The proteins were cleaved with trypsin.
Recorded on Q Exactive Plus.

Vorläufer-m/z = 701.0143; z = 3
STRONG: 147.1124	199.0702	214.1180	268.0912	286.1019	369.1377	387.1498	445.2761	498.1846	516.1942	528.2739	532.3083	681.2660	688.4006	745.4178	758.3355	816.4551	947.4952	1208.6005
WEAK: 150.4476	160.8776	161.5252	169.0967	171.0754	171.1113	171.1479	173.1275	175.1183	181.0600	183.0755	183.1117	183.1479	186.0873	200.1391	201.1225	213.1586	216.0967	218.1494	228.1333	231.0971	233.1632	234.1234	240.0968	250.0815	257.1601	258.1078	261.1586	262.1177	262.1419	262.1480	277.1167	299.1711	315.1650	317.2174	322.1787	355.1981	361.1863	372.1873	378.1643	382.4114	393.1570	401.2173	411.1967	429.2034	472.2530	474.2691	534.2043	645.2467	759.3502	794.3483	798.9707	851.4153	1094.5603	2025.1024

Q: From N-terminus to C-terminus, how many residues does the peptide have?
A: Residue count: 21.

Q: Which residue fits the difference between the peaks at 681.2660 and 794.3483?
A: The interval measures 113.0823 and matches leucine or isoleucine (L/I), residue mass 113.0841.

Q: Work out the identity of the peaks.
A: 147.1124 y1, 218.1494 y2, 317.2174 y3, 445.2761 y5, 532.3083 y6, 688.4006 y8, 745.4178 y9, 816.4551 y10, 947.4952 y11, 1094.5603 y12, 1208.6005 y13, 534.2043 b5, 681.2660 b6, 794.3483 b7, 200.1391 y2-H2O, 201.1225 y2-NH3, 199.0702 b2-H2O, 286.1019 b3-H2O, 387.1498 b4-H2O, 516.1942 b5-H2O, 171.1113 int. AV, 186.0873 int. AGG, 213.1586 int. LV, 214.1180 int. VN, 216.0967 int. SGA, 228.1333 int. GAV, 231.0971 int. TE, 233.1632 int. FL-CO, 234.1234 int. NF-CO, 261.1586 int. FL, 262.1177 int. NF, 277.1167 int. EF, 299.1711 int. GAVA, 315.1650 int. VSGA, 361.1863 int. VNF, 378.1643 int. TEF, 393.1570 int. NFM, 474.2691 int. FLVN

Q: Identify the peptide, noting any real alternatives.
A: [Acetyl]-SSSTEFLVNFMAGGVSGAVAK
Match confidence: firm, 99%
Other contenders: nothing close

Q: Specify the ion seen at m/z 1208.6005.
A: It is y13 at m/z 1208.6005: the last 13 residues (NFMAGGVSGAVAK), charge 1+.

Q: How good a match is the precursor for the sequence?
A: Since the calculated m/z is 701.0139, the error works out to +0.6 ppm.

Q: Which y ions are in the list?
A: y1, y2, y3, y5, y6, y8, y9, y10, y11, y12 and y13.

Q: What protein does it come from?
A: ADP/ATP translocase (PTTT1_LOCUS19544, A0A8J9X2W8), residues 2 to 22.